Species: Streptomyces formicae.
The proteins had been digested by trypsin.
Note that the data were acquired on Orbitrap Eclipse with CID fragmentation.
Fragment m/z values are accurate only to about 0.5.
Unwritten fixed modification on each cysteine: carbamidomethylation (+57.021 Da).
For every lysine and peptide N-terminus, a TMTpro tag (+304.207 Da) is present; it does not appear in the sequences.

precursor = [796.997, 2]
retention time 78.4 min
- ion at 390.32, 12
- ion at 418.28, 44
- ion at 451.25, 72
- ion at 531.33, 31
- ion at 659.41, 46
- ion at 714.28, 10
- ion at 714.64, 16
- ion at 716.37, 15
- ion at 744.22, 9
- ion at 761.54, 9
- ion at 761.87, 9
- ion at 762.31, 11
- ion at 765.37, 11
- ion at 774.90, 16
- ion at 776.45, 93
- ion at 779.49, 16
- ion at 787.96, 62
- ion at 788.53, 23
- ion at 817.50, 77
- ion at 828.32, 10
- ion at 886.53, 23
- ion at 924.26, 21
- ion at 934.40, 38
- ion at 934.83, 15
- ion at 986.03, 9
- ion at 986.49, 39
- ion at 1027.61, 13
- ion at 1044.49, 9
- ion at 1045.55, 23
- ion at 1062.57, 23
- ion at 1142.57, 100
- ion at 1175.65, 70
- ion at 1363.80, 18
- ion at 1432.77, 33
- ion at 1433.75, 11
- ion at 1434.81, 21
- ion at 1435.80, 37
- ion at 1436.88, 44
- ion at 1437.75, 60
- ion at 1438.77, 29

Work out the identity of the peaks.
y1 +K: 451.25
y4 +PLD: 776.45
y6 +GT: 934.40
y7 +Q: 1062.57
y8 +L: 1175.65
b1 +L: 418.28
b2 +L: 531.33
b3 +Q: 659.41
b4 +G: 716.37
b5 +T: 817.50
b7 +PL: 1027.61
b8 +D: 1142.57
y7-H2O: 1044.49
y7-NH3: 1045.55
a1: 390.32
a6: 886.53
parent-H2O++: 787.96

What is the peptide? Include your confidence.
{"LLQGTPLDK": "near certain"}

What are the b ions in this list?
b1, b2, b3, b4, b5, b7 and b8.

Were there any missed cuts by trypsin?
The peptide contains none.

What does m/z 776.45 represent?
At m/z 776.45: y4, corresponding to the last 4 residues (PLDK), charge 1+.

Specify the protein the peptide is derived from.
Acetoacetyl-CoA synthetase (KY5_1122c, A0A291Q302), residues 629 to 637.